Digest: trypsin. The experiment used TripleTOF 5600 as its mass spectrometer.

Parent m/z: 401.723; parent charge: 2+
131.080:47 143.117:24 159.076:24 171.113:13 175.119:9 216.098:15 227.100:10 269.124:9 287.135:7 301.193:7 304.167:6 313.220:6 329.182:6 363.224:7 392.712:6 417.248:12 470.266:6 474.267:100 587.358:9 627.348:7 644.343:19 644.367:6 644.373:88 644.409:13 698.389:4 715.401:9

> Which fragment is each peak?
y1	175.119
y2	304.167
y3	417.248
y4	474.267
y5	587.358
y6	644.373
y7	715.401
b2	159.076
b3	216.098
b4	329.182
y2-NH3	287.135
y6-NH3	627.348
y7-NH3	698.389
a2	131.080
precursor-H2O++	392.712
internal GL-CO	143.117
internal GL	171.113

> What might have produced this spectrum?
{"SAGLGLER": 0.99}

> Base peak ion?
m/z 474.267 = y4; the last 4 residues (GLER), charge 1+.

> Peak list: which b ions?
b2, b3 and b4.

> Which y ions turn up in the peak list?
y1, y2, y3, y4, y5, y6 and y7.

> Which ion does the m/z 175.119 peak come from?
The identity of the m/z 175.119 peak is y1: the last residue (R), charge 1+.